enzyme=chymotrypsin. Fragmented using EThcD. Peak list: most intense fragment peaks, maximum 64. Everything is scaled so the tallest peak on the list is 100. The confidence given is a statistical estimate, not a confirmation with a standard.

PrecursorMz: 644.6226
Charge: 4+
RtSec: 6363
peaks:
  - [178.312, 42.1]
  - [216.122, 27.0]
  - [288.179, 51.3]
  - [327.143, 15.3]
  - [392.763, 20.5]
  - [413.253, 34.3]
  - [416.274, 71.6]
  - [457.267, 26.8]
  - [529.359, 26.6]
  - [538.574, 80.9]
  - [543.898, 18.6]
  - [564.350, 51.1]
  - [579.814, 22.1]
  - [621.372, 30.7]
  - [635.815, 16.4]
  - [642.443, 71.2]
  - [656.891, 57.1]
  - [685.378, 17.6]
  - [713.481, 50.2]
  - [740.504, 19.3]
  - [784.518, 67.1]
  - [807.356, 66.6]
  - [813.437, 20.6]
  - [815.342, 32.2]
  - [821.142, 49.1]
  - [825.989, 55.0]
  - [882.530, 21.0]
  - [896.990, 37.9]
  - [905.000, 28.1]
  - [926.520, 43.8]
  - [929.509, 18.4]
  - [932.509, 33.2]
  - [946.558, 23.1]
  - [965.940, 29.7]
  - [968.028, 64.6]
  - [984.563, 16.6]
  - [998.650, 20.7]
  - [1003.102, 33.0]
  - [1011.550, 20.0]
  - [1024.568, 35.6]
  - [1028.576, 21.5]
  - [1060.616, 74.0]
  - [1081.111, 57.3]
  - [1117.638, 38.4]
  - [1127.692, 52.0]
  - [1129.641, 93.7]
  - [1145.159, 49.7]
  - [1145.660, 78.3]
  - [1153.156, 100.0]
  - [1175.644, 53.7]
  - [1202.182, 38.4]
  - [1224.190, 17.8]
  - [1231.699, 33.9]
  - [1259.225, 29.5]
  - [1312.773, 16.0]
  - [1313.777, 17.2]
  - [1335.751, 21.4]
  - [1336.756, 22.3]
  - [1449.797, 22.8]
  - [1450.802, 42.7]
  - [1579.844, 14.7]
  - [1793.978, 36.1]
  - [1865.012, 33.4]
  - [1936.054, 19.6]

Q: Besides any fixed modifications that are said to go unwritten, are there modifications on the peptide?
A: No, none.

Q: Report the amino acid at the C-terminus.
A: That is leucine or isoleucine (L/I).

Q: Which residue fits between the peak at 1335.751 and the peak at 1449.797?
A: With a residue mass of 114.043, asparagine (N) matches the gap of 114.046.

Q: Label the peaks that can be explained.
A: 1145.66 z21^2+ isotope, 1060.62 c19^2+, 416.27 c3, 642.44 c5, 784.52 c7, 968.03 z18^2+, 1081.11 z20^2+, 656.89 c12^2+, 825.99 c15^2+, 1127.69 c10, 288.18 c2, 564.35 c10^2+, 713.48 c6, 1145.16 z21^2+, 821.14 c22^3+, 926.52 z8, 1450.80 z13+1, 1202.18 z22^2+, 1117.64 c20^2+, 896.99 z16^2+, 1793.98 z16+1, 1024.57 z19^2+, 1865.01 z17+1, 932.51 z17^2+, 1003.10 c18^2+, 621.37 c11^2+, 905.00 y16^2+, 457.27 z4, 529.36 c4, 946.56 c17^2+, 1449.80 z13, 1336.76 z12+1, 1335.75 z12, 882.53 c16^2+, 998.65 c9, 813.44 z7, 392.76 c7^2+, 1936.05 z18+1, 685.38 z6, 1313.78 c12 isotope, 1312.77 c12, 1579.84 z14+1

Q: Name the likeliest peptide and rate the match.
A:
* RNKIIAATIENAQPILQIDNARL - 0.99

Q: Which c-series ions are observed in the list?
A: c2, c3, c4, c5, c6, c7, c9, c10, c11, c12, c15, c16, c17, c18, c19, c20 and c22.

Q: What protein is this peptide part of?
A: Keratin, type I cytoskeletal 16 (KRT16, P08779), residues 175 to 197.

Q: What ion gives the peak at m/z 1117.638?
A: The m/z 1117.638 peak is c20^2+, meaning the first 20 residues (RNKIIAATIENAQPILQIDN), charge 2+.

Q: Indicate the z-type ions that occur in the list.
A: z4, z6, z7, z8, z12, z13, z16, z17, z18, z19, z20, z21 and z22.